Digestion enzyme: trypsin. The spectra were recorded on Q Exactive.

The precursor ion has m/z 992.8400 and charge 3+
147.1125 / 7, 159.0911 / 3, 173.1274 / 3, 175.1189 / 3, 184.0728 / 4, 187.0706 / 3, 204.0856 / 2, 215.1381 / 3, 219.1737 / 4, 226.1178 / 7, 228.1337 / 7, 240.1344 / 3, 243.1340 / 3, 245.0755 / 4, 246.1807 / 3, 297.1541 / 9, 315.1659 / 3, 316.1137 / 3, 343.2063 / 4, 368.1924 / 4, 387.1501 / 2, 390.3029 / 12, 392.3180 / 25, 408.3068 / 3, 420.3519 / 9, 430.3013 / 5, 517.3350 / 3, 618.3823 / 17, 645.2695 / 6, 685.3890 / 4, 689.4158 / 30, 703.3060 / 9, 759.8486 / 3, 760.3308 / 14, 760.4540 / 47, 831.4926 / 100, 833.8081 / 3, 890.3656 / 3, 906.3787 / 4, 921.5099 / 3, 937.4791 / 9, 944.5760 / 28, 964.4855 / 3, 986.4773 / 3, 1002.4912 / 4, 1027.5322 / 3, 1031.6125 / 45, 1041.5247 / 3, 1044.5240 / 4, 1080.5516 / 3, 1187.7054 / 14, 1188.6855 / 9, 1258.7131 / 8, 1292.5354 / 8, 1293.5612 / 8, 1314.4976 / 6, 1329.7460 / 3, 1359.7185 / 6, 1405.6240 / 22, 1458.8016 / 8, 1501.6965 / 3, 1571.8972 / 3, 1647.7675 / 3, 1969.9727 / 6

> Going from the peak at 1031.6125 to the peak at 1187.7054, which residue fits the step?
Gap of 156.0929 observed, consistent with residue mass 156.0899 for lysine (K) with formylation.

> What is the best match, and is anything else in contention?
#1 EADESLNFEEQILEAAK[Formyl]SIAAATSALVK: 0.90

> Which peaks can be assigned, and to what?
831.4926: y9, 760.4540: y8, 1031.6125: y11, 689.4158: y7, 944.5760: y10, 1405.6240: b12, 618.3823: y6, 1187.7054: y12, 297.1541: SLN-H2O internal, 1258.7131: y13, 1292.5354: b11, 1458.8016: y15, 147.1125: y1, 228.1337: LN internal, 645.2695: b6, 430.3013: y4, 906.3787: b8, 245.0755: DE internal, 243.1340: LE internal, 215.1381: LE-CO internal, 517.3350: y5, 246.1807: y2, 187.0706: AD internal, 1571.8972: y16, 316.1137: b3, 315.1659: SLN internal, 387.1501: EEQ internal

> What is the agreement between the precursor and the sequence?
From the calculated m/z, 992.8398, an error of +0.2 ppm follows.

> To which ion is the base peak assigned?
The annotation at m/z 831.4926 is y9, which stands for the last 9 residues (AAATSALVK), charge 1+.

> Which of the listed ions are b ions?
b3, b6, b8, b11 and b12.